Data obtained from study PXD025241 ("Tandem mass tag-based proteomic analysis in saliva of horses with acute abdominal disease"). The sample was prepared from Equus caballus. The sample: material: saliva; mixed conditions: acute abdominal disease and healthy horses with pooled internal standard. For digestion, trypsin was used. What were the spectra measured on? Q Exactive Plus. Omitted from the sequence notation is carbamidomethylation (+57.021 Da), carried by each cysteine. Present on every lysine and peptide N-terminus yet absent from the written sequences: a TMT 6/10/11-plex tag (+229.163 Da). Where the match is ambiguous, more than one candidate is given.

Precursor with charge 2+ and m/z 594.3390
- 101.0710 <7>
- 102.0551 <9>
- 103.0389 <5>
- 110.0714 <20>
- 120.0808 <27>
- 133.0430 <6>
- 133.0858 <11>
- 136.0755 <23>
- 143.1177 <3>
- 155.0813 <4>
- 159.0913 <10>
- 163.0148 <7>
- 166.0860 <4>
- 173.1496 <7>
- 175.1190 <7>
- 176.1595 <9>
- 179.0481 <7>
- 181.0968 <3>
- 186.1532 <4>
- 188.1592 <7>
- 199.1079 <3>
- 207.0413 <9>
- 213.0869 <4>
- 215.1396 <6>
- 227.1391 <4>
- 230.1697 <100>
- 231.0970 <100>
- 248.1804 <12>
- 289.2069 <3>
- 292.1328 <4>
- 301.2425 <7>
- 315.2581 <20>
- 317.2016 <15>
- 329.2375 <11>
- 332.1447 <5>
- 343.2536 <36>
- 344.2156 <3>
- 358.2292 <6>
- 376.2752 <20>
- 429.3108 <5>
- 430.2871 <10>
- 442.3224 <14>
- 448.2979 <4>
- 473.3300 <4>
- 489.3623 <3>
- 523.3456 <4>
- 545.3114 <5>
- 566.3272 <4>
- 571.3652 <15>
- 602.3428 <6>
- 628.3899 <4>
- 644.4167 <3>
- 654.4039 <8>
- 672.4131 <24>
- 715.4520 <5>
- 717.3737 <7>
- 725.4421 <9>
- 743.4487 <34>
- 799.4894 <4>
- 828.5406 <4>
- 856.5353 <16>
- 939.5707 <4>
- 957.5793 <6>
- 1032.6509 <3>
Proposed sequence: IVETALTPD [99%]
Formula: C50[13C]4H91N10[15N]O18 | Calculated mass: 1186.6648 Da | Intensity explained: 55%
Marked peaks:
231.0970 y2 +PD
332.1447 y3 +T
343.2536 b1 +I
442.3224 b2 +V
571.3652 b3 +E
672.4131 b4 +T
743.4487 b5 +A
856.5353 b6 +L
957.5793 b7 +T
213.0869 y2-H2O
654.4039 b4-H2O
725.4421 b5-H2O
939.5707 b7-H2O
315.2581 a1
644.4167 a4
715.4520 a5
828.5406 a6
102.0551 imm. E
230.1697 whole tag